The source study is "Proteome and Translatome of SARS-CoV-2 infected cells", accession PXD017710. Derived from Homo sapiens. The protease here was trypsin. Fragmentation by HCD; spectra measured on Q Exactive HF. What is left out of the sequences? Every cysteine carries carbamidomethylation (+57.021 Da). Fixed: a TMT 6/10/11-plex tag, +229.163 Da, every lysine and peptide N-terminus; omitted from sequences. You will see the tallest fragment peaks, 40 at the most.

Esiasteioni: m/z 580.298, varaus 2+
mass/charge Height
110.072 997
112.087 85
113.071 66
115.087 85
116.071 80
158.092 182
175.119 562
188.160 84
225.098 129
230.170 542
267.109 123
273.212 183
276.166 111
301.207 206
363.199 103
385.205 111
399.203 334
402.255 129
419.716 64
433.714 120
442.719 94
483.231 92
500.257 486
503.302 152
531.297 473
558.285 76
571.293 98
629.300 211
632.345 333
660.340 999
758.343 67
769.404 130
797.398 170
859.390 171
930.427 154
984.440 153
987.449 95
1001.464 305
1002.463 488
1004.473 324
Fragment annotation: 175.119: y1 | 276.166: y2 | 363.199: y3 | 500.257: y4 | 629.300: y5 | 758.343: y6 | 859.390: y7 | 301.207: b1 | 402.255: b2 | 531.297: b3 | 660.340: b4 | 797.398: b5 | 399.203: b5++ | 442.719: b6++ | 158.092: y1-NH3 | 483.231: y4-NH3 | 433.714: b6-H2O++ | 273.212: a1 | 503.302: a3 | 632.345: a4 | 769.404: a5 | 571.293: prec-H2O++ | 225.098: int(HS) | 267.109: int(EH) | 110.072: imm H | 112.087: imm R-NH3 | 230.170: tag ion
Rank 1: ATEEHSTR, probability 99%
Chemical formula: C44[13C]4H79N14[15N]O18 | Explained intensity: 78% | Cleavages seen: 7 of 7 | Protein match: Bcl-2-associated transcription factor 1 (BCLAF1, Q9NYF8) | Protein positions: 638-645 | Taxon: Homo sapiens | Measured neutral mass: 1158.581 Da